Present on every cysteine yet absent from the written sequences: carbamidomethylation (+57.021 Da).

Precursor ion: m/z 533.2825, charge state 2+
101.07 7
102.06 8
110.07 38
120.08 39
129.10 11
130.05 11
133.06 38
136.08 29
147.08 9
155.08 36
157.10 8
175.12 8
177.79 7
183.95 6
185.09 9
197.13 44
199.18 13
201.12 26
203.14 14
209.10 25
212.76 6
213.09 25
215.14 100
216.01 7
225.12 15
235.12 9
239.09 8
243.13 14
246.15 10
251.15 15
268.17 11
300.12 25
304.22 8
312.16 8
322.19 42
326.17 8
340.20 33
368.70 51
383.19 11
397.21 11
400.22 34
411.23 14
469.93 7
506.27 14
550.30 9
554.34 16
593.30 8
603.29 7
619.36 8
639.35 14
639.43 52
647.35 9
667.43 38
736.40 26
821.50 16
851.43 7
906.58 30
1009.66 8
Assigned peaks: 203.14 y2, 340.20 y3, 411.23 y4, 639.35 y6, 736.40 y7, 368.70 y7(2+), 243.13 b2, 322.19 y3-H2O, 225.12 b2-H2O, 312.16 b3-H2O, 102.06 a1, 215.14 a2, 300.12 SPD internal, 326.17 PDI internal, 397.21 PDIA internal, 647.35 PDIAHL internal, 110.07 immonium H
Sequence: ELSPDIAHLA [99%]
Formula: C47H76N12O16 | Monoisotopic mass: 1064.5502 Da | Explained intensity: 38% | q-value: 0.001 | Protein: Leucine-rich repeat-containing protein 47 (LRRC47, Q8N1G4) | Species: Homo sapiens | Observed mass: 1064.550 Da | Stretches of unproven order: E1-L2, D5-I6, L9-A10

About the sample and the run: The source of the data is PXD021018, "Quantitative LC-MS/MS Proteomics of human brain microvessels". Species sampled: Homo sapiens. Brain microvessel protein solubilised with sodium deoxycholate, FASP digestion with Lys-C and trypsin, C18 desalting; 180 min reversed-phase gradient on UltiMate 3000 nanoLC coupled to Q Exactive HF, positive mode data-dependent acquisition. Sample details: material: brain microvessels; extract: tryptic peptides (FASP). Digestion enzyme: trypsin. Instrument: Q Exactive HF (fragmentation by HCD).